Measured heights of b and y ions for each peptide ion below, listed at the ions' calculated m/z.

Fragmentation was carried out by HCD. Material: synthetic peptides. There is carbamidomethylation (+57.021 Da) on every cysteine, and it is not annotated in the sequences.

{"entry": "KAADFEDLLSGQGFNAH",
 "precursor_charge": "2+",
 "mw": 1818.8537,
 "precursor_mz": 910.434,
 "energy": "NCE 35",
 "MZ": [156.077,200.139,227.114,271.176,341.157,386.203,488.225,533.272,545.247,545.774,662.314,666.825,673.305,730.327,777.341,817.359,832.899,846.387,890.425,930.443,1003.509,1043.527,1090.542,1147.563,1158.554,1275.622,1287.596,1332.643,1434.665],
 "height": [9999,700,3300,1300,2500,2600,900,800,2700,200,1400,500,400,2300,1899,3401,100,100,1700,1600,1600,800,500,300,800,200,400,200,300],
 "label": ["y1","b2","y2","b3","y3","b4","y4","b5","y5","b10++","b6","b13++","y6","y7","b7","y8","b16++","y16++","b8","y9","b9","y10","b10","b11","y11","b12","y12","b13","y13"]}

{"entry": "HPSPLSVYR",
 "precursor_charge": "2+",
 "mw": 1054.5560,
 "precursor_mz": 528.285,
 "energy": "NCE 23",
 "MZ": [175.119,235.119,322.151,367.713,411.229,459.756,524.283,718.388,734.420,821.452,881.452,918.504],
 "height": [300,8100,600,1500,200,9999,300,100,2800,5400,200,4599],
 "label": ["y1","b2","b3","y6++","y7++","y8++","y4","b7","y6","y7","b8","y8"]}

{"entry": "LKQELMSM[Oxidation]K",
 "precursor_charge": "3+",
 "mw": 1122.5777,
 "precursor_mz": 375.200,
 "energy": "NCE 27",
 "MZ": [147.113,242.186,250.147,256.614,294.148,306.689,313.156,370.245,372.210,381.180,489.243,499.287,505.754,512.221,612.372,625.305,754.347,882.406],
 "height": [4199,1700,1200,900,1899,900,600,1700,200,8998,200,4899,6201,9999,1300,1000,700,600],
 "label": ["y1","b2","b4++","y4++","y2","b5++","y5++","b3","b6++","y3","b8++","b4","y8++","y4","b5","y5","y6","y7"]}

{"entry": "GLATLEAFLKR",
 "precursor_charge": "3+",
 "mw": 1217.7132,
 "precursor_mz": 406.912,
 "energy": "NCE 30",
 "MZ": [171.113,175.119,242.150,282.187,303.214,317.705,382.227,416.298,438.769,489.293,524.811,563.366,634.404,763.446,876.530,977.578],
 "height": [4299,2400,500,400,1200,1100,1600,1899,4499,2900,3300,3401,7597,9999,3501,100],
 "label": ["b2","y1","b3","y4++","y2","y5++","y6++","y3","y7++","y8++","y9++","y4","y5","y6","y7","y8"]}

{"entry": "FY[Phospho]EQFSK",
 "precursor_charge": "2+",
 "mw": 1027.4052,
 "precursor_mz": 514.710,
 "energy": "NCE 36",
 "MZ": [147.113,234.145,381.213,391.105,509.272,520.148,638.314,648.207,795.275,881.344],
 "height": [5097,7597,6899,9999,1899,5497,4299,3501,200,6899],
 "label": ["y1","y2","y3","b2","y4","b3","y5","b4","b5","y6"]}